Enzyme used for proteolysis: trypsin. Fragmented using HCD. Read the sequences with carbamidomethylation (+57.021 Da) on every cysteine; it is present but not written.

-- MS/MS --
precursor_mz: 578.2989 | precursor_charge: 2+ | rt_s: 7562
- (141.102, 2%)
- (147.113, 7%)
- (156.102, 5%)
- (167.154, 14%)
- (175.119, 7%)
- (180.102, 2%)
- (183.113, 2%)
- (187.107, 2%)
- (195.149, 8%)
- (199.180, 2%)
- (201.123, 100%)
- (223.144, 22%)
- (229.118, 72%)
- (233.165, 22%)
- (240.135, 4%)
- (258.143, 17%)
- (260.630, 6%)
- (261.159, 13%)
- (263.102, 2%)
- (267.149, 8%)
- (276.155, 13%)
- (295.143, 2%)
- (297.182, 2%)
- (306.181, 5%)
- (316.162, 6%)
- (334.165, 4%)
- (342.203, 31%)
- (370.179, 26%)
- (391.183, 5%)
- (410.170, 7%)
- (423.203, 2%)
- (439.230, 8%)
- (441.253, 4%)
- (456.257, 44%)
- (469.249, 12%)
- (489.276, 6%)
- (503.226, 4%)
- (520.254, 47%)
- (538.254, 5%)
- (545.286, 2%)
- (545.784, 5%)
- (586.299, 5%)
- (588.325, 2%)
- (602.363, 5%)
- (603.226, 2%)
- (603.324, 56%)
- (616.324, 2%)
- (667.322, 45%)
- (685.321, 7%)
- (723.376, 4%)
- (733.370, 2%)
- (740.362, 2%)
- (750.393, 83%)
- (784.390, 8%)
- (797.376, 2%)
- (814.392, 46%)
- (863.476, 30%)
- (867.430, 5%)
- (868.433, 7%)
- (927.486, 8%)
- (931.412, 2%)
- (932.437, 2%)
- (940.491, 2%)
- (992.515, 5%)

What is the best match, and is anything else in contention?
DIIFFPTM(ox)R, probability 99%

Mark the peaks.
  201.123 a2
  750.393 y6-CH4SO
  229.118 b2
  603.324 y5-CH4SO
  520.254 y4
  814.392 y6
  667.322 y5
  456.257 y4-CH4SO
  342.203 b3
  863.476 y7-CH4SO
  233.165 int. IF-CO
  261.159 int. IF
  267.149 int. FF-CO
  175.119 y1
  260.630 y4 2+
  489.276 b4
  334.165 y5 2+
  503.226 y4-NH3
  423.203 y3
  295.143 int. FF